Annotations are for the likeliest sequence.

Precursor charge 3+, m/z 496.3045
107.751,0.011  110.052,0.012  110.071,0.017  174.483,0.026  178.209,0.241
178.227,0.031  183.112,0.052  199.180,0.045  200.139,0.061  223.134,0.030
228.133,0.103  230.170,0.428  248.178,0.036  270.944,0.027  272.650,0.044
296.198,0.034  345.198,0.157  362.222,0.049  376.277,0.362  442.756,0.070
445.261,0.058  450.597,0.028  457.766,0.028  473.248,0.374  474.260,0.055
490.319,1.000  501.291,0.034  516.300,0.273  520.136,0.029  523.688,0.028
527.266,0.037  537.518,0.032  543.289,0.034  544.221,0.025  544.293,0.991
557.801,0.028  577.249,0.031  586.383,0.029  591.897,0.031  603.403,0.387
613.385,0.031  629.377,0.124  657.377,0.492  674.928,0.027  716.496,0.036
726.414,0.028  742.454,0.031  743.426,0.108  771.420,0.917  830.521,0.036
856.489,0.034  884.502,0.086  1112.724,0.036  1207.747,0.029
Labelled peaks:
376.277 → y1 +K(tmt)
490.319 → y2 +N
603.403 → y3 +L
830.521 → y5 +NL
345.198 → b1 +(tmt)-D
544.293 → b3 +QA
657.377 → b4 +L
771.420 → b5 +N
884.502 → b6 +L
586.383 → y3-NH3
527.266 → b3-NH3
445.261 → a2
516.300 → a3
743.426 → a5
200.139 → int(LN-CO)
228.133 → int(LN)
230.170 → whole tag
Possible peptides:
* (tmt)-DQALNLLNK(tmt) 99%
Molecular formula: C60[13C]8H117N15[15N]2O19 | Calculated monoisotopic mass: 1485.8921 Da | Explained intensity: 75% | Bonds covered: 7 of 8 | Source protein: Protein unc-45 homolog B (Unc45b, Q8CGY6) | Precursor neutral mass: 1485.892 Da

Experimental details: Sample: Mus musculus. Recorded for this sample: run type: fraction series; material: tibialis anterior muscle. Proteolytic enzyme: trypsin. The instrument in this experiment was LTQ Orbitrap Elite; ions were fragmented by HCD.